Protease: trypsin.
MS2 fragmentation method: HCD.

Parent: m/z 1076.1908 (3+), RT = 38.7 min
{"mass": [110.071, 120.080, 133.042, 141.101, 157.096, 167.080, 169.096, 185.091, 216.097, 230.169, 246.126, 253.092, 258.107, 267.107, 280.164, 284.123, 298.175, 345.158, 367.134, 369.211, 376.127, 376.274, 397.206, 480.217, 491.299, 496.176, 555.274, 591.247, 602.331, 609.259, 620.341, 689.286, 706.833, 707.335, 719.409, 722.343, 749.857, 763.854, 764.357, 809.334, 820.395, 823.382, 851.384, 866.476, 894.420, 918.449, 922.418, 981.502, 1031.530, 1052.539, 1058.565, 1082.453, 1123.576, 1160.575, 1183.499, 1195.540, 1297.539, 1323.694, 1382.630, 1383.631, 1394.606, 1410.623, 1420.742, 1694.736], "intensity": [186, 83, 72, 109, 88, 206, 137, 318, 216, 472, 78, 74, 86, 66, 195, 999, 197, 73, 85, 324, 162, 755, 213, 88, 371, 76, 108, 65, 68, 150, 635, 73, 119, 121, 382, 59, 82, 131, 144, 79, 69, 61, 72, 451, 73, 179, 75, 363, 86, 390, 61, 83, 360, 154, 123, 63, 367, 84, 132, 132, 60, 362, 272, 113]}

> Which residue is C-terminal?
K, lysine.

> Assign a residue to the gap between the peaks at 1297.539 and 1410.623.
Here the gap is 113.084, a match for leucine or isoleucine (L/I) with its residue mass of 113.084.

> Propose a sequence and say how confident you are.
SQC(+57.02)LAEIEHDNIPADLPSIAADFVEDK(+229.16) (very high)

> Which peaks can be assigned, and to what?
376.274 (y(1)), 491.299 (y(2)), 620.341 (y(3)), 719.409 (y(4)), 866.476 (y(5)), 981.502 (y(6)), 1052.539 (y(7)), 1123.576 (y(8)), 1323.694 (y(10)), 1420.742 (y(11)), 216.097 (b(2)), 376.127 (b(3)), 689.286 (b(6)), 1183.499 (b(10)), 1297.539 (b(11)), 1410.623 (b(12)), 602.331 (y(3)-H2O), 1382.630 (a(12)), 141.101 (internal PA-CO), 157.096 (internal PS-CO), 167.080 (internal PS-H2O), 169.096 (internal PA), 185.091 (internal PS), 253.092 (internal HD), 258.107 (internal AAD), 267.107 (internal EH), 280.164 (internal LPS-H2O), 284.123 (internal PAD), 298.175 (internal LPS), 345.158 (internal C(+57.02)LA), 367.134 (internal HDN), 369.211 (internal PSIA), 397.206 (internal IPAD), 480.217 (internal HDNI), 496.176 (internal EHDN), 555.274 (internal PSIAAD), 110.071 (immonium H), 120.080 (immonium F), 133.042 (immonium C(cam)), 230.169 (tag ion), 1383.631 (a(12) 13C)